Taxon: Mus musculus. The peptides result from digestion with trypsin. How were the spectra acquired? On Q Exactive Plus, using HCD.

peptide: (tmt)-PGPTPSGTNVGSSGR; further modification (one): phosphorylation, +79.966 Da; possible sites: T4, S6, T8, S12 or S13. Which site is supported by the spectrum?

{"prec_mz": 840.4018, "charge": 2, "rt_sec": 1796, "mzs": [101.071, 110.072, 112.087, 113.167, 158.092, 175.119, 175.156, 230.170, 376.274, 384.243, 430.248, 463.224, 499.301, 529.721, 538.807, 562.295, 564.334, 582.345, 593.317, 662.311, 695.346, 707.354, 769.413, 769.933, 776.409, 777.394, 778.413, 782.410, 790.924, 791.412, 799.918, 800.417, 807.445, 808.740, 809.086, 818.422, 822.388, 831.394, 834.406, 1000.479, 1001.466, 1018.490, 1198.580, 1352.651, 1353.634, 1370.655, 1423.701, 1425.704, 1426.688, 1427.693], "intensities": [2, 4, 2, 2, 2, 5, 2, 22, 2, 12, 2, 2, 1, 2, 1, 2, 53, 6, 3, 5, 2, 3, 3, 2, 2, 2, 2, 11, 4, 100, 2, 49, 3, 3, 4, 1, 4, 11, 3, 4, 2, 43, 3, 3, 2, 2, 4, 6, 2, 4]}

Answer: T4 ((tmt)-PGPT(ph)PSGTNVGSSGR). What is seen for b4+ at 662.311 and y11+ at 1018.490 fits T4 and does not fit S6. b4+ at 662.311, y9+ at 834.406 and y11+ at 1018.490 can be explained by T4 but not by T8. ion(s): b4+ at 662.311, y9+ at 834.406 and y11+ at 1018.490 | fits: T4 | does not fit: S12.

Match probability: 0.99
Matched peaks:
R-NH3 immonium 112.087
y1-NH3+ 158.092
y1+ 175.119
whole tag 230.170
b2+ 384.243
y5+ 463.224
y6+ 562.295
b4-H3PO4+ 564.334
b4+ 662.311
precursor-H3PO4++ 791.412
precursor-H2O++ 831.394
y9+ 834.406
y11-H2O+ 1000.479
y11-NH3+ 1001.466
y11+ 1018.490
y13-H3PO4+ 1198.580